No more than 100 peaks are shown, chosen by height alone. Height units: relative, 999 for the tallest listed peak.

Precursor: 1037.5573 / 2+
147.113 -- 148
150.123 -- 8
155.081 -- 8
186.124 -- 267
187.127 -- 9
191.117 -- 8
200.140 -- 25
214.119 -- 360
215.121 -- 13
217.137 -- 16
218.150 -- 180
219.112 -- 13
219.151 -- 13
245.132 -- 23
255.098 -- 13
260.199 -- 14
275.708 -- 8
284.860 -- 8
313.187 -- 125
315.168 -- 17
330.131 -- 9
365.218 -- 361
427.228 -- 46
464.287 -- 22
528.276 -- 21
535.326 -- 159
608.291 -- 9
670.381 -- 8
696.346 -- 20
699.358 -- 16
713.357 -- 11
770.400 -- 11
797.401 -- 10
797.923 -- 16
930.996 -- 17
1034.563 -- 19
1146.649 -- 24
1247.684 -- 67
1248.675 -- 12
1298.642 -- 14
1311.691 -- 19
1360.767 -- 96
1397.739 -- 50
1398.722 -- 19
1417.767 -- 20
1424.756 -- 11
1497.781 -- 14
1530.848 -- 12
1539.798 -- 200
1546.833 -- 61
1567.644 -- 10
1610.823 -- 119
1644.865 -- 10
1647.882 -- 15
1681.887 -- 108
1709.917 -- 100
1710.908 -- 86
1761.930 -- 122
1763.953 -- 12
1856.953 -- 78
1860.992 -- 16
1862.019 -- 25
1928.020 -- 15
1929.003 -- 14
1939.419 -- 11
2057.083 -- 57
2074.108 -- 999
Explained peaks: y1 +K = 147.113, y2 +A = 218.150, y3 +F = 365.218, y4 +V = 464.287, y5 +A = 535.326, y9 = 1034.563, y11 +NV = 1247.684, y12 +L = 1360.767, y13 +W = 1546.833, y14 +T = 1647.882, y15 +N = 1761.930, y16 +V = 1860.992, y16^2+ = 930.996, b2 +NV = 214.119, b3 +V = 313.187, b4 +N = 427.228, b5 +T = 528.276, b11 = 1311.691, b12 +L = 1424.756, b13 +D = 1539.798, b13^2+ = 770.400, b14 +A = 1610.823, b15 +V = 1709.917, b16 +F = 1856.953, b17 +A = 1928.020, y2-H2O = 200.140, b6-H2O = 696.346, b14-NH3^2+ = 797.401, a2 = 186.124, precursor = 2074.108, int. FA-CO = 191.117, int. FA = 219.112, int. VNT = 315.168, a2 iso1 = 187.127, b2 iso1 = 215.121, y2 iso1 = 219.151, b15 iso1 = 1710.908
Leading candidate: NVVNTWLNVRDLDAVFAK
Reliability: high, 99%
Elemental formula: C94H148N26O27
Calculated monoisotopic mass: 2073.1007 Da
Share of listed intensity explained: 87%
Bonds covered: 14 of 17
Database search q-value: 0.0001
Protein: Large ribosomal subunit protein uL15 (rpl15p, A0A060HG71)
Protein positions: 66-83
Organism: Nitrososphaera viennensis
Order taken from the database: N1-V2, N8-V9, R10-D11

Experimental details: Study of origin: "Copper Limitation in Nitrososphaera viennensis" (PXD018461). The sample was sourced from Nitrososphaera viennensis EN76. The sample: strain: EN76; material: cells; treatment: copper limitation (TETA chelator); time: 13 days; extract: TRIzol protein extract. The sample was digested using trypsin. Spectra from Q Exactive Plus. Charge deconvolution was applied to those fragments whose charge was readable.